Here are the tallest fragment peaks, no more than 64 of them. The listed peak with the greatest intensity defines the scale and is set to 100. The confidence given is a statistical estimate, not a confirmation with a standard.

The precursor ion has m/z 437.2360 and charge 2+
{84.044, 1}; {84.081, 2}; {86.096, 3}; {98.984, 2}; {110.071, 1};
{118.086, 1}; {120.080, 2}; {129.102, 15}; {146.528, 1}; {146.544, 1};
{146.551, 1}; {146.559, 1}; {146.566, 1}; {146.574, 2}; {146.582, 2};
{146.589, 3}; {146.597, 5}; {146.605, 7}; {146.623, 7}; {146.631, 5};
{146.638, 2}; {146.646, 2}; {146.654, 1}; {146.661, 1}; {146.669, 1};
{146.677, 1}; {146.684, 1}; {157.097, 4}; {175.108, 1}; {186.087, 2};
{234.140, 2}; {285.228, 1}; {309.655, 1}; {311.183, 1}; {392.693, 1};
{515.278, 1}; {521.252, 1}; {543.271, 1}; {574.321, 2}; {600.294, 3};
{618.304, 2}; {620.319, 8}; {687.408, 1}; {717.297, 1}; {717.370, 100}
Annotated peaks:
y1	118.086
y2	175.108
y6	620.319
y7	717.370
b2	157.097
b5(2+)	234.140
a2	129.102
int(PGR)	311.183
int(PGRTM)	543.271
int(PGRTMG)	600.294
Candidate peptides:
1. GVPGRTMGV: 90%
PTMs: none
Molecular formula: C36H64N12O11S
Precursor error: +4.1 ppm
Intensity explained: 66%
Species: Homo sapiens

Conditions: The sample analysed here came from Homo sapiens. The sample: run type: fraction series; strain: SK-N-MC expressing HLA-A*02:01; material: cells; health: Ewing sarcoma; treatment: untreated; extract: HLA class I peptides (bb7.2 immunoprecipitation); fraction: 3. The analysis was done without digesting the sample with a protease. Instrument used: Orbitrap Fusion.